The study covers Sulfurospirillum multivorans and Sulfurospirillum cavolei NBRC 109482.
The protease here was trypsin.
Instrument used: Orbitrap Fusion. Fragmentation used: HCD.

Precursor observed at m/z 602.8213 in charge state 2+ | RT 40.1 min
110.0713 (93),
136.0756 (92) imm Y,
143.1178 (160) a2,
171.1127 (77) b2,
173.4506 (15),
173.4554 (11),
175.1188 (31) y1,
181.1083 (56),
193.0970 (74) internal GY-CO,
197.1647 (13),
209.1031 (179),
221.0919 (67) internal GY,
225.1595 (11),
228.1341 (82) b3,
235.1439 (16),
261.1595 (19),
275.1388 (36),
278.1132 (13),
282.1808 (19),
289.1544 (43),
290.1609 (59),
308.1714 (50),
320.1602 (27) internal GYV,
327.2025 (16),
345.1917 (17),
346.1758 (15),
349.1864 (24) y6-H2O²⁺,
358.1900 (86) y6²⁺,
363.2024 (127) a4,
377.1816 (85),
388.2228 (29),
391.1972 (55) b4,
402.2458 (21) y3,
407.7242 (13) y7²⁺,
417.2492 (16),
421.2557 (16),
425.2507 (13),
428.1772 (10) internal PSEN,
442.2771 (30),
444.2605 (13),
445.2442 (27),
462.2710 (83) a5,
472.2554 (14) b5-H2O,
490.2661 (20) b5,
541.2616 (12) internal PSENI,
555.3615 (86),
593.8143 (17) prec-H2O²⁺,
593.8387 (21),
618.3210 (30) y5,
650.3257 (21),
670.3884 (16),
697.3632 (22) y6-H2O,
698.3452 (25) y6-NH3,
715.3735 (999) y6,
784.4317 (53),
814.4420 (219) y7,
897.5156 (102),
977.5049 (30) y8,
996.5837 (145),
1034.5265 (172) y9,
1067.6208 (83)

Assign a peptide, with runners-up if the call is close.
{"GIGYVPSENIR": 0.99}
Further peaks fit a co-eluting peptide: HAVINDLPLGR (2+, m/z 602.84): 209.1031 is b2, 308.1714 is b3, 421.2557 is b4, 442.2771 is y4, 555.3615 is y5, 650.3257 is b6, 670.3884 is y6, 784.4317 is y7, 897.5156 is y8, 996.5837 is y9, 1067.6208 is y10